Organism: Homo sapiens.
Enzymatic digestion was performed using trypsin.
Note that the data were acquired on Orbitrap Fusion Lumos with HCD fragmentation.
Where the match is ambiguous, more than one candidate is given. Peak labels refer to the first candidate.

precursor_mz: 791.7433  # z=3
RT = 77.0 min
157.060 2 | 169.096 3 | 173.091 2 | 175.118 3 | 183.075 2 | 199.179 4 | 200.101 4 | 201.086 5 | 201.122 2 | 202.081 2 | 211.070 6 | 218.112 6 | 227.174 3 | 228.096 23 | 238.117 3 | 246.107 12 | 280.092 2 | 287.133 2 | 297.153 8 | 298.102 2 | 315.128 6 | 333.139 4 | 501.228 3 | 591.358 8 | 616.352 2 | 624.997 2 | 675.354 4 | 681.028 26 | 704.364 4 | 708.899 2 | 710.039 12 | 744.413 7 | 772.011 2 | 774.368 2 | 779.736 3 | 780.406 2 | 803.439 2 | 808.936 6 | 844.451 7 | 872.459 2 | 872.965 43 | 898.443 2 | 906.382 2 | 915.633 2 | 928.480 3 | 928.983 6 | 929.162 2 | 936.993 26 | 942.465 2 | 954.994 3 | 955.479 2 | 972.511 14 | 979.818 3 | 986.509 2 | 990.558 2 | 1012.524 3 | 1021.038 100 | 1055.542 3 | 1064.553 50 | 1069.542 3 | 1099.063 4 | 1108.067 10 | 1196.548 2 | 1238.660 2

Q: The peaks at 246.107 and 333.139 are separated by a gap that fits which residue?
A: The gap comes to 87.032. The residue that fits is serine (S), residue mass 87.032.

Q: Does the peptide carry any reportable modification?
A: Yes, carbamidomethylation on the N-terminus.

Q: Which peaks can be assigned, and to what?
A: 175.118 y1 +R; 591.358 y5; 803.439 y7 +PD; 708.899 y13^2; 744.413 y14^2 +A; 808.936 y15^2 +E; 844.451 y16^2 +A; 872.965 y17^2 +G; 936.993 y18^2 +Q; 972.511 y19^2 +A; 1021.038 y20^2 +P; 681.028 y20^3; 1064.553 y21^2 +S; 710.039 y21^3; 1108.067 y22^2 +S; 246.107 b2 +[+57.0215]-TS; 333.139 b3 +S; 501.228 b5 +PA; 928.480 y18-17^2; 1012.524 y20-17^2; 1055.542 y21-18^2; 1099.063 y22-18^2; 228.096 b2-18; 315.128 b3-18; 218.112 a2; 169.096 internal PA; 173.091 internal AE-28; 183.075 internal AE-18; 200.101 internal AQ; 201.086 internal AE; 297.153 internal PAQ; 928.983 y18-17^2 M+1

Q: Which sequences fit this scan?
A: [+57.0215]-TSSPAQGAEASVSALRPDLGFVR
Confidence in the match: probable, 85%